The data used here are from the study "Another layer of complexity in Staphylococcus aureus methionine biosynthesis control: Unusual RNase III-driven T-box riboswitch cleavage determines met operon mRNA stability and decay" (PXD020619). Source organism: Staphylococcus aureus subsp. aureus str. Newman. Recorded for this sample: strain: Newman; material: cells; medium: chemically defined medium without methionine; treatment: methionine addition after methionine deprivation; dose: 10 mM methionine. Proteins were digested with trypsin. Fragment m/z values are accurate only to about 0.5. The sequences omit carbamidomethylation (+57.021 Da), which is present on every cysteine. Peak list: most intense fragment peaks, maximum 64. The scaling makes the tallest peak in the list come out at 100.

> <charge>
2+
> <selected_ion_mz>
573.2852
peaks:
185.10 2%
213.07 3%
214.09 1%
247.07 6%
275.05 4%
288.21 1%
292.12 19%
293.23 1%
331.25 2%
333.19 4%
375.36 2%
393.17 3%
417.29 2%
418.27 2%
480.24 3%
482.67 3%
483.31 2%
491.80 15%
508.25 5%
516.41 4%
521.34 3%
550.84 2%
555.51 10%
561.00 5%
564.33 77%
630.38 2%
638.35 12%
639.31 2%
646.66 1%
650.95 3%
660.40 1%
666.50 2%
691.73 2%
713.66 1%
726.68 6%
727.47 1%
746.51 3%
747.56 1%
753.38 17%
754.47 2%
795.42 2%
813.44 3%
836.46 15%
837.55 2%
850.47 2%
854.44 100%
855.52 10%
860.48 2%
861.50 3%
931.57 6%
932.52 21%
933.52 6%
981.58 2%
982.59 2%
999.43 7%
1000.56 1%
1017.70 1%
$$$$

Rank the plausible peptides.
YKTDASFWK
Confidence: 0.99
Runners-up: nothing close

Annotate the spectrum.
333.19 (y2 +WK) | 480.24 (y3 +F) | 638.35 (y5 +AS) | 753.38 (y6 +D) | 854.44 (y7 +T) | 491.80 (y8++ +K) | 292.12 (b2 +YK) | 393.17 (b3 +T) | 508.25 (b4 +D) | 813.44 (b7 +ASF) | 999.43 (b8 +W) | 836.46 (y7-H2O) | 275.05 (b2-NH3) | 795.42 (b7-H2O) | 981.58 (b8-H2O) | 564.33 (precursor-H2O++) | 639.31 (y5 isotope) | 754.47 (y6 isotope) | 837.55 (y7-H2O isotope) | 855.52 (y7 isotope) | 1000.56 (b8 isotope)

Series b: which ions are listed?
b2, b3, b4, b7 and b8.